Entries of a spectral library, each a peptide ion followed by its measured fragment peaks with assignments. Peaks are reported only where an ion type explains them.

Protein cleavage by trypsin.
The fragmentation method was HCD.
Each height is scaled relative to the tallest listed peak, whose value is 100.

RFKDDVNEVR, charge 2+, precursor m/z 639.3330
102.055|4 immonium E,
112.087|15 immonium R-NH3,
120.081|3 immonium F,
157.108|18 y1-H2O,
158.092|12 y1-NH3,
175.119|69 y1,
244.092|5 int NE,
257.161|11 y2-NH3,
274.187|100 y2,
287.150|6 b2-NH3,
304.177|5 b2,
343.162|4 int VNE,
415.244|3 b3-NH3,
432.271|7 b3,
487.752|4 y8 2+,
494.230|5 b8-NH3 2+,
500.247|4 y4-NH3,
502.744|7 b8 2+,
517.272|4 y4,
530.271|11 b4-NH3,
547.298|34 b4,
561.282|3 y9 2+,
616.341|49 y5,
630.328|7 precursor-H2O 2+,
630.820|82 precursor-NH3 2+,
645.299|13 b5-NH3,
662.325|42 b5,
714.340|3 y6-NH3,
731.367|35 y6,
761.392|5 b6,
846.397|14 y7,
858.404|6 b7-NH3,
875.433|8 b7,
974.490|14 y8,
976.483|18 a8,
986.461|3 b8-H2O,
987.454|12 b8-NH3,
1004.479|40 b8,
1075.551|7 a9,
1103.548|8 b9,
1121.559|19 y9
Assignment confidence: firm

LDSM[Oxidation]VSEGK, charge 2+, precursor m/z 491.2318
72.081|2 immonium V,
84.081|4 immonium K-NH3,
86.097|100 immonium L/I,
104.053|2 immonium M,
129.102|7 y1-H2O,
130.086|2 y1-NH3,
147.113|9 y1,
175.071|3 int DS-CO,
187.107|1 y2-NH3,
201.123|13 a2,
203.066|2 int DS,
229.118|12 b2,
260.142|2 y5 2+,
666.311|3 y6,
753.343|8 y7,
850.358|2 y8-H2O,
868.369|7 y8
Assignment confidence: firm

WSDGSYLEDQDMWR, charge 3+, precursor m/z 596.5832
136.076|79 immonium Y,
158.093|10 y1-NH3,
159.092|100 immonium W,
175.119|54 y1,
203.066|6 int SD,
215.139|8 int LE-CO,
242.077|8 int SDG-H2O,
243.134|8 int LE,
244.092|15 int DQ,
260.085|8 int SDG,
274.120|6 b2,
344.171|27 y2-NH3,
347.118|4 int SDGS,
359.120|12 int DQD,
361.198|29 y2,
492.238|54 y3,
515.188|5 b5-H2O,
607.265|35 y4,
678.255|6 b6-H2O,
696.261|6 b6,
718.298|29 y5-NH3,
735.324|30 y5,
850.351|29 y6,
961.387|9 y7-H2O,
979.390|21 y7,
1092.480|5 y8
Assignment confidence: firm

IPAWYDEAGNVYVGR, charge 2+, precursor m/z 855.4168
136.075|10 immonium Y,
141.102|17 int PA-CO,
159.091|54 immonium W,
169.097|33 int PA,
175.119|11 y1,
183.149|18 a2,
211.144|29 b2,
230.128|6 int AW-CO,
232.140|16 y2,
245.076|2 int DE,
258.123|11 int AW,
264.170|5 b3-H2O,
282.180|24 b3,
314.180|2 y3-NH3,
322.155|10 int WY-CO,
331.207|9 y3,
350.149|2 int WY,
355.175|39 int PAW,
440.264|17 a4,
465.176|4 int WYD,
468.259|8 b4,
477.246|2 y4-NH3,
494.270|18 y4,
518.237|9 int PAWY,
593.341|10 y5,
633.269|8 int PAWYD,
690.355|5 y6-NH3,
707.380|6 y6,
764.403|39 y7,
798.876|5 y14 2+,
835.442|43 y8,
964.482|53 y9,
1079.511|75 y10,
1224.566|2 y11-H2O,
1242.573|100 y11,
1428.653|44 y12,
1499.691|39 y13,
1596.735|7 y14
Assignment confidence: firm

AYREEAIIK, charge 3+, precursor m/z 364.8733
84.045|5 immonium E-H2O,
84.081|31 immonium K-NH3,
86.097|100 immonium L/I,
101.108|2 immonium K,
102.055|5 immonium E,
112.087|2 immonium R-NH3,
129.102|51 y1-H2O,
130.086|22 y1-NH3,
136.076|34 immonium Y,
147.113|33 y1,
157.133|3 int AI-CO,
185.129|2 int AI,
207.113|13 a2,
242.185|2 y2-H2O,
260.197|14 y2,
320.171|2 int YR,
373.281|2 y3,
391.208|2 b3,
415.193|2 int REE,
429.755|3 y7 2+,
444.318|2 y4,
449.214|2 int YRE,
486.230|4 int REEA,
511.288|4 y8 2+,
520.251|2 b4,
578.256|5 int YREE,
621.298|4 a5,
649.293|17 b5,
720.330|3 b6
Assignment confidence: firm

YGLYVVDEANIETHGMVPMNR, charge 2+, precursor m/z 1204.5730
171.112|4 int GL,
175.119|30 y1,
221.092|51 b2,
235.143|23 int YV-CO,
263.138|12 int YV,
272.134|11 y2-NH3,
334.176|89 b3,
469.245|23 a4,
497.241|13 b4,
500.229|12 y4-NH3,
517.255|100 y4,
596.308|8 b5,
616.332|8 y5,
804.388|49 y7,
941.453|23 y8,
1042.499|22 y9,
1171.547|26 y10,
1398.645|13 y12,
1469.683|11 y13,
1713.751|27 y15,
1812.832|22 y16
Assignment confidence: firm